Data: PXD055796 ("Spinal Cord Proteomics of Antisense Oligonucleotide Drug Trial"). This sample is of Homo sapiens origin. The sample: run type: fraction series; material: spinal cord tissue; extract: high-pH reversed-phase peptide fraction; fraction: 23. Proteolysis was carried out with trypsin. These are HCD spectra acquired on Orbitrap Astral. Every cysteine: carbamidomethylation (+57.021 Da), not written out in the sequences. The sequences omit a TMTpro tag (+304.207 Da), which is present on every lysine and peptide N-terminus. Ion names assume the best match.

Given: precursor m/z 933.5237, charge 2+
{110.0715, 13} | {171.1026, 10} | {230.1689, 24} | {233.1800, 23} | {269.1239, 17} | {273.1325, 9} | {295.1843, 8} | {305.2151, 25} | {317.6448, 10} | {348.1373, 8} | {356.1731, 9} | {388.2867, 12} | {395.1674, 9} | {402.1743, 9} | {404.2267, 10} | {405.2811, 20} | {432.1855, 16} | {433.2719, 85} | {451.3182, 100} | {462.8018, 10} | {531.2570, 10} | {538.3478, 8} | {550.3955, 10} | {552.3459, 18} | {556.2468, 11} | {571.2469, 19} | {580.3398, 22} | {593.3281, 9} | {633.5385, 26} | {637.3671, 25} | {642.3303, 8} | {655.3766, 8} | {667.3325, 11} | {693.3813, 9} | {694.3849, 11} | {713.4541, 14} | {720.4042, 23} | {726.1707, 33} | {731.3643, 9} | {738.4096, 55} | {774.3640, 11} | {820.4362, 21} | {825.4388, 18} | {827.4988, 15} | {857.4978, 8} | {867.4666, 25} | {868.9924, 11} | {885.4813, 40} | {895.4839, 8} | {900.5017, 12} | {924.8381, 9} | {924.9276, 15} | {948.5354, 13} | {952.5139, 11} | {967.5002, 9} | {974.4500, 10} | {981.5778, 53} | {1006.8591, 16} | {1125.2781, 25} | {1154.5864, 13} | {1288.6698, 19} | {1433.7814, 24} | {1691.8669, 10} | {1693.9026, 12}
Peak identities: [(451.3182, "y1"), (550.3955, "y2"), (713.4541, "y3"), (827.4988, "y4"), (981.5778, "y6"), (1433.7814, "y10"), (433.2719, "b1"), (580.3398, "b2"), (637.3671, "b3"), (738.4096, "b4"), (885.4813, "b5"), (720.4042, "b4-H2O"), (867.4666, "b5-H2O"), (405.2811, "a1"), (552.3459, "a2"), (269.1239, "int PGN"), (531.2570, "int PGNYV"), (305.2151, "whole tag")]
ID: QFGTFPGNYVK
Confidence: 99%
Other candidates: none found
Calculated monoisotopic mass: 1865.0333 Da
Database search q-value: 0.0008
From protein: Sorbin and SH3 domain-containing protein 1 (SORBS1, Q9BX66)
Location: 1278-1288
Species: Homo sapiens
Measured neutral mass: 1865.033 Da
Residues the ladder does not order: P6-G7